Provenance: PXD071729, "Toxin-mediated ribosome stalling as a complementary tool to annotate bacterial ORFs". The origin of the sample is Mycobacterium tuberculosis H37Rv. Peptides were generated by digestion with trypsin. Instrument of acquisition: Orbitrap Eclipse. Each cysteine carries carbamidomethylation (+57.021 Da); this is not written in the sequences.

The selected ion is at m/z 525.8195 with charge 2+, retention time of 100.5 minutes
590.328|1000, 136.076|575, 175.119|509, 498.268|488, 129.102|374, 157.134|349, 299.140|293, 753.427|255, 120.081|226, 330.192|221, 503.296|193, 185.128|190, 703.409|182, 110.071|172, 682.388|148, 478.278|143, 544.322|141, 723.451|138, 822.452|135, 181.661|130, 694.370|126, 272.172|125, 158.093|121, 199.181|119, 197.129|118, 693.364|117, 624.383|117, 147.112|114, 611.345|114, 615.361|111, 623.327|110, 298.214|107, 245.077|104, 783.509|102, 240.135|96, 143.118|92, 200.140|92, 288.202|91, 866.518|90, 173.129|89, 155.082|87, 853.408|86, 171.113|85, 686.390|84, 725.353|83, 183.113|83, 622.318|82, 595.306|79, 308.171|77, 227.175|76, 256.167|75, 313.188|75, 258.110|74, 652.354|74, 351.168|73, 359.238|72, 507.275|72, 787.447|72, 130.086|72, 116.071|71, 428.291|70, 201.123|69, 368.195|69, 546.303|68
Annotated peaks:
- a2, 157.134
- y1-17, 158.093
- y1, 175.119
- b2, 185.128
- int LAA, 256.167
- b3, 298.214
- y4, 498.268
- y5, 611.345
- y6, 682.388
- y7, 753.427
- y8, 866.518
Shortlist:
1. ALLAALPPER (prob. 99%)
Chemical formula: C48H83N13O13
Precursor mass error: +1.1 ppm
Intensity explained: 25%
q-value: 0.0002
Protein's organism: Mycobacterium tuberculosis
Observed mass: 1049.624 Da
Stretches of unproven order: A1-L2, P7-E9